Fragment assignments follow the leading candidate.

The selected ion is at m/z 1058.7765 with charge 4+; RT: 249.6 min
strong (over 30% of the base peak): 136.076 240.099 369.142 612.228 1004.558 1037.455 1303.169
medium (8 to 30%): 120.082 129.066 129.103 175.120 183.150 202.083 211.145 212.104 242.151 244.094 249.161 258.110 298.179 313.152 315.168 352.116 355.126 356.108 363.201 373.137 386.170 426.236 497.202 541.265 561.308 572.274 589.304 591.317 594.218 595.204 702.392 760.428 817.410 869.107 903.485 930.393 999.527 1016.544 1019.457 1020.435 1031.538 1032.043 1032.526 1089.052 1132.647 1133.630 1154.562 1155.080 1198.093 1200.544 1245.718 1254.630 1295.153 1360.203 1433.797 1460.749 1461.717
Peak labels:
175.120: y1
363.201: y3
760.428: y7
1004.558: y9
1132.647: y10
1433.797: y13
1031.538: y18++
1089.052: y19++
1154.562: y20++
1198.093: y21++
1254.630: y22++
1303.169: y23++
869.107: y23+++
240.099: b2
369.142: b3
497.202: b4
612.228: b5
1037.455: b9
352.116: b3-NH3
594.218: b5-H2O
595.204: b5-NH3
1020.435: b9-NH3
212.104: a2
183.150: internal-LP-CO
202.083: internal-SN
211.145: internal-LP
244.094: internal-QD
258.110: internal-QE
298.179: internal-PLS
313.152: internal-PTN
315.168: internal-ISN
355.126: internal-EQD-H2O
373.137: internal-EQD
386.170: internal-QEQ
426.236: internal-PTNL
589.304: internal-PTNLY
120.082: imm. F
136.076: imm. Y
1032.043: y18++ isotope
Potential peptides:
1. (-17.03)-QQEQDPTNLYISNLPLSMDEQELEGMLKPFGQVISTR | 99%
Molecular formula: C184H291N47O63S2 | Calculated monoisotopic mass: 4231.0453 Da | Bond coverage: 17 of 36 | Protein match: RNA-binding motif, single-stranded-interacting protein 2 (RBMS2, Q15434) | Observed mass: 4231.077 Da

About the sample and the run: The sample under study is from Homo sapiens. Sample details: material: cell line; strain: IOSE397. Enzymatic digestion was performed using trypsin. Fragmentation method: HCD.